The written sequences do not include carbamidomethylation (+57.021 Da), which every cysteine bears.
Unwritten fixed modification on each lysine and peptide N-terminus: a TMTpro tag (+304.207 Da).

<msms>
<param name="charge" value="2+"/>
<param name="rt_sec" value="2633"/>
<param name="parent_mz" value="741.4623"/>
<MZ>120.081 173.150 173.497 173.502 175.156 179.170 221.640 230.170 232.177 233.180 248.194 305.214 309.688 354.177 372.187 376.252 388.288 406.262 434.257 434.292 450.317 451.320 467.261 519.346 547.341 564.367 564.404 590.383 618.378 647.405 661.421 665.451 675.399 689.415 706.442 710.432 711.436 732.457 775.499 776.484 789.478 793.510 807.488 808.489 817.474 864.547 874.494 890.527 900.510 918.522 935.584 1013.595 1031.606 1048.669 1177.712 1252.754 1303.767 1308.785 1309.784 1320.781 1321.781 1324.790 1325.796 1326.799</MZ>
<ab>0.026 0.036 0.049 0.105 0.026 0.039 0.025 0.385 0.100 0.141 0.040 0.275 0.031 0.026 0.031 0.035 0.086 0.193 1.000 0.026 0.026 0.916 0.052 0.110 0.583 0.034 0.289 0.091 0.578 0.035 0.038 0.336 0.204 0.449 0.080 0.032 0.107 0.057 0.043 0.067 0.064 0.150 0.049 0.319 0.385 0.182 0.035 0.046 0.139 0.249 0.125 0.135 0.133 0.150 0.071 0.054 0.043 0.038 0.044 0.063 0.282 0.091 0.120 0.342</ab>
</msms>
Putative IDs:
- ELAAQTIK (very high)
Theoretical neutral mass: 1480.9110 Da
Precursor error: -0.7 ppm
Bonds covered: 7 of 7
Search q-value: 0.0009
Source protein: Inter-alpha-trypsin inhibitor heavy chain H1 (Itih1, B2RYM3)
Protein positions: 209-216
Neutral mass: 1480.910 Da
Order not fixed by the main ion series: none
Interpreted peaks: 305.214 -> intact tag, 372.187 -> internal-AAQT, 406.262 -> a1, 434.257 -> b1, 434.292 -> y1-NH3, 451.320 -> y1, 519.346 -> a2, 547.341 -> b2, 564.404 -> y2, 590.383 -> a3, 618.378 -> b3, 661.421 -> a4, 665.451 -> y3, 689.415 -> b4, 732.457 -> prec-H2O²⁺, 775.499 -> y4-H2O, 776.484 -> y4-NH3, 789.478 -> a5, 793.510 -> y4, 817.474 -> b5, 864.547 -> y5, 890.527 -> a6, 900.510 -> b6-H2O, 918.522 -> b6, 935.584 -> y6, 1013.595 -> b7-H2O, 1031.606 -> b7, 1048.669 -> y7

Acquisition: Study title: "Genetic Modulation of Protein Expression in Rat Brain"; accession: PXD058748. Sample source (organism): Rattus norvegicus. Recorded for this sample: material: whole brain. The proteins had been digested by trypsin. Run on Orbitrap Fusion, fragmented with HCD.